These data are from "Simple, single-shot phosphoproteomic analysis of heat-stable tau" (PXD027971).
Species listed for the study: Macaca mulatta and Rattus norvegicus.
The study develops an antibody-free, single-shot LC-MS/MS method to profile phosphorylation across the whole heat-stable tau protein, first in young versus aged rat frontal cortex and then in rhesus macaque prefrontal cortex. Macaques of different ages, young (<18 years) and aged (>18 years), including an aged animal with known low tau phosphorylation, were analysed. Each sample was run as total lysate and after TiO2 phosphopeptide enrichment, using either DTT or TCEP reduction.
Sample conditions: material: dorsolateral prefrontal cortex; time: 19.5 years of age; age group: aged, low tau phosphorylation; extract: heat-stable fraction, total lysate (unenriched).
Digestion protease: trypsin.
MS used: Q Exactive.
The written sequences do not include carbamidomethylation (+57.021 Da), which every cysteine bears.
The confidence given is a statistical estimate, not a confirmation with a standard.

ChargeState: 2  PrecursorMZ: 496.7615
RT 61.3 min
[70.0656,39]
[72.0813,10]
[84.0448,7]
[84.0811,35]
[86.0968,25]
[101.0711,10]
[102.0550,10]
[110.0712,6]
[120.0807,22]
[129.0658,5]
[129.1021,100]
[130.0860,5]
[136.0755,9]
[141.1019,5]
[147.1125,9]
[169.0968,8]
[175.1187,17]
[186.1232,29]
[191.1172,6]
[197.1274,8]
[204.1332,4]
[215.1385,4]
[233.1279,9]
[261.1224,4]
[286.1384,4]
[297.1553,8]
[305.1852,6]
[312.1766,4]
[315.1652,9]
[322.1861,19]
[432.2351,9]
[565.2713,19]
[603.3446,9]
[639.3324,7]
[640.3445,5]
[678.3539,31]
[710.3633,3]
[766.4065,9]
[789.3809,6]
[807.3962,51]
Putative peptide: GKELNEFR (0.99)
Molecular formula: C43H69N13O14
Matched intensity: 51%
Bond coverage: 5 of 7
Neutral mass: 991.508 Da
Identified fragments: imm. E-H2O 84.04, imm. K-NH3 84.08, imm. L/I 86.10, imm. E 102.06, imm. F 120.08, b2-NH3 169.10, y1 175.12, b2 186.12, b3-H2O 297.16, b3 315.17, y2 322.19, y4 565.27, y5 678.35, y6-H2O 789.38, y6 807.40